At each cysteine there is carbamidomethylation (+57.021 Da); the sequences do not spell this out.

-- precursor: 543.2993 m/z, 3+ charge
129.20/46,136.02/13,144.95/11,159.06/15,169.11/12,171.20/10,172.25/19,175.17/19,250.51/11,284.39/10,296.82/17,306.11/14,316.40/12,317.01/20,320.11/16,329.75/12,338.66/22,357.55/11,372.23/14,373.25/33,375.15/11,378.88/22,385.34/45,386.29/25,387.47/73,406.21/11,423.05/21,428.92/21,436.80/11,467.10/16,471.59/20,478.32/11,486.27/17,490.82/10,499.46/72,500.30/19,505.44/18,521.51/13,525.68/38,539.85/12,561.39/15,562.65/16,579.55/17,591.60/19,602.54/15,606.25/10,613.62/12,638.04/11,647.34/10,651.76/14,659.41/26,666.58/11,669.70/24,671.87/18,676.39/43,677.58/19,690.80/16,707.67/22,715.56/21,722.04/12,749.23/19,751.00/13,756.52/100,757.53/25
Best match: GETKYPPVSGINPLR
Conf.: confident, 99%
Modified residues: none | Intensity explained: 39% | Cleavages seen: 7 of 14 | Observed mass: 1626.876 Da | Order taken from the database: G1-Y5, S9-I11, P13-L14
Assigned peaks:
- 169.11: b2-H2O
- 175.17: y1
- 385.34: y3
- 387.47: b7^2
- 436.80: b8^2
- 499.46: y4
- 500.30: y4+i
- 525.68: y10^2
- 561.39: b5-H2O
- 659.41: b6-NH3
- 676.39: b6
- 677.58: b6+i
- 756.52: y7
- 757.53: y7+i

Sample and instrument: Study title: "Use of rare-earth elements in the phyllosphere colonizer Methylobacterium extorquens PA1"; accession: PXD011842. The sample was taken from Methylorubrum extorquens PA1. Cells lysed in 8 M urea by sonication, reduced with TCEP, alkylated with iodoacetamide, trypsin-digested, C18-desalted; nanoLC on a 50 cm EASY-Spray C18 column, Orbitrap Fusion DDA top-speed with HCD and ion-trap MS2. Experimental condition: strain: PA1; material: bacterial cells. Proteolytic enzyme: trypsin. Instrument: Orbitrap Fusion; fragmentation: HCD. Fragment m/z values are accurate only to about 0.5.